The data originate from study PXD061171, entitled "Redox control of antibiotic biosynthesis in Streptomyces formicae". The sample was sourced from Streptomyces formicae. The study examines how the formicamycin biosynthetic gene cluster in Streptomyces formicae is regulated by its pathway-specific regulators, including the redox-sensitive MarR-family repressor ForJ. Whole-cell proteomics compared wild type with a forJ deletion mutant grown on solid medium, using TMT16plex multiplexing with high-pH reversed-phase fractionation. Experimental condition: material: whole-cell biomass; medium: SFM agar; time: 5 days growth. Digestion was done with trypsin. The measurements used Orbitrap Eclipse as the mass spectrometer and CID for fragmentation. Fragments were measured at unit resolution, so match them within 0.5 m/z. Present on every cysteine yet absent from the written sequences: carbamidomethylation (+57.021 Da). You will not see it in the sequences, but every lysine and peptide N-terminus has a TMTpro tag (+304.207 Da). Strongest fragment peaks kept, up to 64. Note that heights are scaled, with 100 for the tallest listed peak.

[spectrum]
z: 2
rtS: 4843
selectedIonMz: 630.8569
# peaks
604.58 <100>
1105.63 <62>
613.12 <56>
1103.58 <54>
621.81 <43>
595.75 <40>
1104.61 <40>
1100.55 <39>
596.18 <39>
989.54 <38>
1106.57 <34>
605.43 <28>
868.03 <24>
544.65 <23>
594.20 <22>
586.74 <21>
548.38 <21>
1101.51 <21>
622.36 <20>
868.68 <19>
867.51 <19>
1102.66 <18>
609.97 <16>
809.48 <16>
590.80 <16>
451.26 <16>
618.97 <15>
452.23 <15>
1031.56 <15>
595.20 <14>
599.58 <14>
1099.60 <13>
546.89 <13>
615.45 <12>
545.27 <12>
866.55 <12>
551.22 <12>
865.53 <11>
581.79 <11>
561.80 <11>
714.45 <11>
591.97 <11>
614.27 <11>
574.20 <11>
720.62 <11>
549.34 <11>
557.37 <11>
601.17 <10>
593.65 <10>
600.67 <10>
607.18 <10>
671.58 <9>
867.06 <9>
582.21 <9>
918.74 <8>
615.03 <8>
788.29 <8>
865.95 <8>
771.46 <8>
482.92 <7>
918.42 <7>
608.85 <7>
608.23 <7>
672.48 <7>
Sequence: FYVGFAPR
P(correct): 90%
Competing matches: none
Molecular formula: C56[13C]7H90N12[15N]2O13
Matched intensity: 11%
Backbone bonds with an ion: 6 of 7
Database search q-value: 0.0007
Observed mass: 1259.699 Da
Residues the ladder does not order: P7-R8
Matched peaks: 615.45 (b2) | 621.81 (p-H2O(2+)) | 714.45 (b3) | 771.46 (b4) | 809.48 (y7) | 918.42 (b5) | 989.54 (b6)